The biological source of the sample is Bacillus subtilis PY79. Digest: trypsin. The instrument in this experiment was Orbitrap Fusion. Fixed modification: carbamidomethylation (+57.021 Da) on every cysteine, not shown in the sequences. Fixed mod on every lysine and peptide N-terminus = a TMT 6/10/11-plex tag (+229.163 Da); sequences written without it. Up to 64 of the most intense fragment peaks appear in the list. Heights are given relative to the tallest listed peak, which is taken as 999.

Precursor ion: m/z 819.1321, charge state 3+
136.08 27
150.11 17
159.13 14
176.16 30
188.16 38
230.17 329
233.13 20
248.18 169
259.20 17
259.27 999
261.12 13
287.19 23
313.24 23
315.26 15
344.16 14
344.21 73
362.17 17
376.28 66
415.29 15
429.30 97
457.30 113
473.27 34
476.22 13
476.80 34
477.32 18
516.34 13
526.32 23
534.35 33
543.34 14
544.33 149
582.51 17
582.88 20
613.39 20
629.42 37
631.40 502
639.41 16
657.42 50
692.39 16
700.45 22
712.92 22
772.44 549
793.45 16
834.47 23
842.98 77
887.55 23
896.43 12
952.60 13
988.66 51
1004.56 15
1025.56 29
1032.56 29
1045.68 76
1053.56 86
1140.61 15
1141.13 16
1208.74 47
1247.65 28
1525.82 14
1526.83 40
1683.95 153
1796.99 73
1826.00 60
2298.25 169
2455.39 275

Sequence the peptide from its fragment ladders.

The precursor ion at m/z 819.1321 carries charge 3+, so its neutral mass is 2454.374 Da.

In the y series, reading runs from the C-terminus and begins at water plus a proton (19.018):
y1 376.28: +357.26 = K(+229.16)
y2 477.32: +101.04 = T
y3 534.35: +57.03 = G
y4 631.40: +97.05 = P
y5 988.66: +357.26 = K(+229.16)
y6 1045.68: +57.02 = G
y7 1208.74: +163.06 = Y
y? 1683.95: +475.21 = a gap, left open
Delta (MH+ - last y): 771.43 = a gap, left open

b series, reading in from the N-terminus, initial value a proton (1.007):
b1 287.19: +286.18 = G with the terminal +229.16
b2 344.21: +57.02 = G
b3 457.30: +113.09 = L/I
b4 544.33: +87.03 = S
b5 657.42: +113.09 = L/I
b6 772.44: +115.02 = D
b8 1032.56: +260.12 = a gap that could be L/I + M(+15.99), or P + Y
b10 1247.65: +215.09 = a gap that could be N + T, or Q + S

These steps get as far as GGLSLD[260.12][215.09]YGKPGTK, leaving the gaps open. I and L are not distinguished.

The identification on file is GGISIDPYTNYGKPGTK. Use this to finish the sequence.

260.12: PY, 260.116 by calculation
215.09: TN, 215.091 by calculation
The whole peptide comes to 2454.373 Da, against 2454.374 measured.

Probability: 0.99
Ions assigned:
136.08 → imm. Y
230.17 → tag ion
233.13 → internal-PY-CO
259.20 → a1
261.12 → internal-PY
287.19 → b1
344.16 → internal-PYT-H2O
344.21 → b2
362.17 → internal-PYT
376.28 → y1
415.29 → internal-GK
429.30 → a3
457.30 → b3
476.22 → internal-PYTN
477.32 → y2
516.34 → y3-H2O
526.32 → b4-H2O
534.35 → y3
544.33 → b4
613.39 → y4-H2O
629.42 → a5
631.40 → y4
639.41 → b5-H2O
657.42 → b5
692.39 → internal-NYGK
772.44 → b6
988.66 → y5
1004.56 → a8
1032.56 → b8
1045.68 → y6
1208.74 → y7
1247.65 → b10
1683.95 → y11
2455.39 → precursor